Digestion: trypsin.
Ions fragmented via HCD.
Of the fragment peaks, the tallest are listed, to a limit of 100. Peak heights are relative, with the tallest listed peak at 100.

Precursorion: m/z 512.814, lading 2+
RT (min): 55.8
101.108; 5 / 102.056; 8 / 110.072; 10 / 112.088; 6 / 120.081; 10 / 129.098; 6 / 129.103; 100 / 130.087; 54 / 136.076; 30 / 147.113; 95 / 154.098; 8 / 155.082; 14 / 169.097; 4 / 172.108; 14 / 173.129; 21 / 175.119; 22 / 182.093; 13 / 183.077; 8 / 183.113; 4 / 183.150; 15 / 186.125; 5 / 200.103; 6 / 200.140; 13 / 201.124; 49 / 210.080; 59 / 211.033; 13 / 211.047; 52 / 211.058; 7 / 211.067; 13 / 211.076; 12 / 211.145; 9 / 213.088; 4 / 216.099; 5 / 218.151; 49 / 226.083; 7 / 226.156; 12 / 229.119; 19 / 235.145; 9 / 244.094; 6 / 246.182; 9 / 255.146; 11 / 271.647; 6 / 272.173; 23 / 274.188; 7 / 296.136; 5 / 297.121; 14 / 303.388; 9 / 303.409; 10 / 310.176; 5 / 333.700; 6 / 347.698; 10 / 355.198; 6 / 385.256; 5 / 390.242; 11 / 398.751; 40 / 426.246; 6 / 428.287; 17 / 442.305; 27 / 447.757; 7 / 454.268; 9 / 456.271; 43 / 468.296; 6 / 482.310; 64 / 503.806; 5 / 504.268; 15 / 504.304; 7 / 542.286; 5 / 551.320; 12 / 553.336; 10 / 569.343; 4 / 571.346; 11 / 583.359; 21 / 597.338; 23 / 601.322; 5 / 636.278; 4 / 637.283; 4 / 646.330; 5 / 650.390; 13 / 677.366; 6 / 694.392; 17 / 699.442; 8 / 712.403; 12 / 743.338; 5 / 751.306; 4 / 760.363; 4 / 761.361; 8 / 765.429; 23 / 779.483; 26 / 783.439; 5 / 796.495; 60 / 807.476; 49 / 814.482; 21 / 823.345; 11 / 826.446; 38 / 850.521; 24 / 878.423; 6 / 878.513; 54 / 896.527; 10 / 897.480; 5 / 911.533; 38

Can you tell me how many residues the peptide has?
Peptide length = 9 residues.

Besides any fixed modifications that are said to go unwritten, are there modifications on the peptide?
No.

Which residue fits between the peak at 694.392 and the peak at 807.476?
The residue matching the gap of 113.084 is leucine or isoleucine (L/I), residue mass 113.084.

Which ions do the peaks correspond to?
147.113: y1, 218.151: y2, 428.287: y4, 814.482: y7, 911.533: y8, 456.271: y8²⁺, 211.145: b2, 468.296: b4, 597.338: b5, 694.392: b6, 347.698: b6²⁺, 807.476: b7, 878.513: b8, 129.103: y1-H2O, 130.087: y1-NH3, 200.140: y2-H2O, 201.124: y2-NH3, 447.757: y8-NH3²⁺, 677.366: b6-NH3, 183.150: a2, 569.343: a5, 779.483: a7, 850.521: a8, 503.806: p-H2O²⁺, 504.304: p-NH3²⁺, 101.108: immonium K, 102.056: immonium E, 112.088: immonium R-NH3

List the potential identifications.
{"LPTREPLAK": "99%"}
Further peaks fit a co-eluting peptide: QANETPLPR [z=2] - 175.119: y1, 200.103: b2, 272.173: y2, 385.256: y3, 482.310: y4, 583.359: y5, 712.403: y6, 826.446: y7, 897.480: y8